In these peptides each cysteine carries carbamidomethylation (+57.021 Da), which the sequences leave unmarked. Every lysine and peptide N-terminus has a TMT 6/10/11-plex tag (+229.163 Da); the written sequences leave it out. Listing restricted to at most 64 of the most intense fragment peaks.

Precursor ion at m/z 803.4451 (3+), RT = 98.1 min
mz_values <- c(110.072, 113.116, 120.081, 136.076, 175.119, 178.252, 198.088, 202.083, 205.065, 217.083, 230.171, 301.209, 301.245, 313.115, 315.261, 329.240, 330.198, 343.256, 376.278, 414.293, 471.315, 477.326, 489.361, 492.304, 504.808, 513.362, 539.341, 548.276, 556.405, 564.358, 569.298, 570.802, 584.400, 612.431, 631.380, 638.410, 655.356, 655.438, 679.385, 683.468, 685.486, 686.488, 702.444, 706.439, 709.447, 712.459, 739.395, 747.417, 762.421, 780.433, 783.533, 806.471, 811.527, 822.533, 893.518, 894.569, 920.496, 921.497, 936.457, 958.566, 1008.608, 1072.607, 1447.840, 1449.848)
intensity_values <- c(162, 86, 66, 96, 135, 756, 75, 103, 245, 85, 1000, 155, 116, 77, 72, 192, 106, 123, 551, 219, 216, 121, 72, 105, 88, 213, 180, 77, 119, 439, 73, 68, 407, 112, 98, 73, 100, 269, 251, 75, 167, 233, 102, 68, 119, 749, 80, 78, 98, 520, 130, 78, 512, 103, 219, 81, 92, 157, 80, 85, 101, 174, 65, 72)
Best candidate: ALGLAGVM[Oxidation]GGLNSEITDSTK
ID confidence: 0.99
Modifications: oxidation on M8; Mass error: +4.2 ppm; Share of listed intensity explained: 58%; From protein: Phenylalanine--tRNA ligase beta subunit (pheT, B8G0L9); Position in protein: 318-337; Neutral mass: 2407.313 Da
Fragment matches: 202.083 int. NS, 205.065 int. M[Oxidation]G, 217.083 int. SE, 230.171 tag ion, 301.209 b1, 376.278 y1, 414.293 b2, 471.315 b3, 477.326 y2, 556.405 a4, 564.358 y3, 584.400 b4, 655.438 b5, 679.385 y4, 712.459 b6, 762.421 y5-H2O, 780.433 y5, 783.533 a7, 811.527 b7, 893.518 y6, 894.569 b8-CH4SO, 958.566 b8, 1008.608 b10-CH4SO, 1072.607 b10

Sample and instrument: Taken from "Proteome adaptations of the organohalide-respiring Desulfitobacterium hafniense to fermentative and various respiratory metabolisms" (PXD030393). Sample: Desulfitobacterium hafniense DCB-2. The sample: strain: DCB-2; material: cells; extract: OFF-Gel peptide fraction; fraction: 01. Proteins were proteolysed with trypsin. Precursors were fragmented using HCD; instrument: Orbitrap Fusion Lumos.